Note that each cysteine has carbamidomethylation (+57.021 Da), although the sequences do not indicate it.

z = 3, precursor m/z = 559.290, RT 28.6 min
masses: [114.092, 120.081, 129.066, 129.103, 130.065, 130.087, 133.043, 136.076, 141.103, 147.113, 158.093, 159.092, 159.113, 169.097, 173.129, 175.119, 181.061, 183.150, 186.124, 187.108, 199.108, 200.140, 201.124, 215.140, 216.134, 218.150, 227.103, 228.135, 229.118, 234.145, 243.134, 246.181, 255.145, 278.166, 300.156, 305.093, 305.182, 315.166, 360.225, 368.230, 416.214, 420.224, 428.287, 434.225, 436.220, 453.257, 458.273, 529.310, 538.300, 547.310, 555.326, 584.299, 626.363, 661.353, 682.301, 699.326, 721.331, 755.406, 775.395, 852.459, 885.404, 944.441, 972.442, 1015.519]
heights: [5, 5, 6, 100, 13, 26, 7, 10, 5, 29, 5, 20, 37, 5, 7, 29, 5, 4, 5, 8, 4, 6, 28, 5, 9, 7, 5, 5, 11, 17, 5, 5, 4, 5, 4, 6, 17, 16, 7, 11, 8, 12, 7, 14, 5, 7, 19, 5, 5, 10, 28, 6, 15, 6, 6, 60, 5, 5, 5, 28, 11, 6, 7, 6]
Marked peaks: 129.103 -> y1-18, 130.087 -> y1-17, 147.113 -> y1, 159.113 -> a2, 169.097 -> b2-18, 187.108 -> b2, 200.140 -> y2-18, 201.124 -> y2-17, 218.150 -> y2, 305.182 -> y3, 416.214 -> y4-18, 428.287 -> b4, 434.225 -> y4, 547.310 -> y5, 661.353 -> y6, 775.395 -> y7
Likeliest peptide: SVKIETNENNLESAK (99%)
Modifications: none | Elemental formula: C69H118N20O28 | Cleavages seen: 9 of 14 | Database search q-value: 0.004 | Neutral mass: 1674.848 Da | Specificity: one end was not made by the enzyme

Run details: Sample species: Mus musculus. Conditions of this sample: strain: C57BL/6J; material: isolated lung alveolar type 2 cells; genotype: wild type (WT/CreERT). The digestion used trypsin. Acquisition: HCD on Q Exactive HF.